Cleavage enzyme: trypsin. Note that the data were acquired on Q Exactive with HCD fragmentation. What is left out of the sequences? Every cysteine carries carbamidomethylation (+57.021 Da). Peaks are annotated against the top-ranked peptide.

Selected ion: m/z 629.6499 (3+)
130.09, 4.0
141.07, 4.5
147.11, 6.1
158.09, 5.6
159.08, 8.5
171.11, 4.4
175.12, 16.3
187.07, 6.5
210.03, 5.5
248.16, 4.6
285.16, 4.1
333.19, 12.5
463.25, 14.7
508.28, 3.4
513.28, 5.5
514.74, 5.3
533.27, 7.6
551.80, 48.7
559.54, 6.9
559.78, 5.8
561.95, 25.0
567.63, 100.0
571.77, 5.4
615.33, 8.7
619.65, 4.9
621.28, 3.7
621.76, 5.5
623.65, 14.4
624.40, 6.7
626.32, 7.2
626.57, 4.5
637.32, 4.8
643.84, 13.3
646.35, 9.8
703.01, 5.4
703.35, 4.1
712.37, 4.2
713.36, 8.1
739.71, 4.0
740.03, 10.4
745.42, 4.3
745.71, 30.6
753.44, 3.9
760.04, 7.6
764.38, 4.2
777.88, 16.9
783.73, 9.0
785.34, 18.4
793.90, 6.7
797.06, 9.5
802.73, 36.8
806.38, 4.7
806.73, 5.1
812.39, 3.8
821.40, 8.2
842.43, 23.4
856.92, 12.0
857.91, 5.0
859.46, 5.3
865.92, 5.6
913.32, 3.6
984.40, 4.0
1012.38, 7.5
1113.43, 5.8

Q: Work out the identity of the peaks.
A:
158.09  y1-NH3+
159.08  a2+
175.12  y1+
187.07  b2+
333.19  y3+
508.28  y9++
514.74  b9++
533.27  y5+
551.80  y10++
567.63  y15+++
571.77  b10++
623.65  parent-H2O+++
646.35  y6+
713.36  b13++
745.42  y7+
777.88  b14++
785.34  b7+
793.90  y14-NH3++
812.39  b15-H2O++
821.40  b15++
856.92  b16++
859.46  y8+

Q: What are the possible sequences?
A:
#1 GEPSERESRNVLAESAR: confident, 99%